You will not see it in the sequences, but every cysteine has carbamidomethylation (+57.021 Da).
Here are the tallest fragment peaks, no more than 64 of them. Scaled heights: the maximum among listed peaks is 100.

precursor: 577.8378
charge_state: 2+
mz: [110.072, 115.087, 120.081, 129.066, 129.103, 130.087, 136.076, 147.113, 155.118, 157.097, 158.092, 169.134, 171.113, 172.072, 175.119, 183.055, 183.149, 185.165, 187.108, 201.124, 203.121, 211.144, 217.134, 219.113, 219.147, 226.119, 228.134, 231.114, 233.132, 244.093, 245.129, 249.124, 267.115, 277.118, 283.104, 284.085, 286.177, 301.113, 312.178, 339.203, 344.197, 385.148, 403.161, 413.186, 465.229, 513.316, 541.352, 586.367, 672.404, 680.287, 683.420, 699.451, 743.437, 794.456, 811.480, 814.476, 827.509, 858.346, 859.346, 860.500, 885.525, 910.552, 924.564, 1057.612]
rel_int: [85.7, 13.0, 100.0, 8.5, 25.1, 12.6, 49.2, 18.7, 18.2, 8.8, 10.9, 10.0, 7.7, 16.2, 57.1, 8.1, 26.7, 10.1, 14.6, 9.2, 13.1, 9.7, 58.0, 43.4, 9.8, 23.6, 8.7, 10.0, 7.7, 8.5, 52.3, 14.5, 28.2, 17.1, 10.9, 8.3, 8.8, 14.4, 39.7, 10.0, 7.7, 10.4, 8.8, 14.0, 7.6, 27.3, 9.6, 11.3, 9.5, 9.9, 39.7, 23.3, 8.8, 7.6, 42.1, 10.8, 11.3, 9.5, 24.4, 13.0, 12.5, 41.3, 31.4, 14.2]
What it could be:
* PFVQGLPAGLR (90%)
Modified residues: none; Precursor error: +0.2 ppm; Precursor neutral mass: 1153.661 Da; Residues whose order the peaks leave open: G5-L6, P7-L10
What each peak is: 120.081 [imm F] | 158.092 [y1-NH3] | 175.119 [y1] | 217.134 [a2] | 226.119 [int PAG] | 245.129 [b2] | 339.203 [int GLPA] | 344.197 [b3] | 513.316 [y5] | 683.420 [y7] | 794.456 [y8-NH3] | 811.480 [y8] | 910.552 [y9] | 1057.612 [y10]

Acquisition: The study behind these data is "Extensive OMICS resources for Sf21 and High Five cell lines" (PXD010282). The study covers Spodoptera frugiperda and Trichoplusia ni. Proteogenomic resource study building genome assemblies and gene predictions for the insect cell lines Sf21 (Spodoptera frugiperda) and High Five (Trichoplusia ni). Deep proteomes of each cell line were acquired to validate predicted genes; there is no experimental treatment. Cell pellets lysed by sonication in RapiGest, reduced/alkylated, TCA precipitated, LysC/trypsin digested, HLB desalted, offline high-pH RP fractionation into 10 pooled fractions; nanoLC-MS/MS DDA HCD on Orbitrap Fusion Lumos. The sample: strain: Sf21; material: cells; extract: tryptic peptides, high pH reversed-phase prefractionated; method: MaxQuant Andromeda peak list, HCD FTMS. Protein cleavage by trypsin. The peak lists were processed by MaxQuant, which moves fragments of known charge to their 1+ m/z.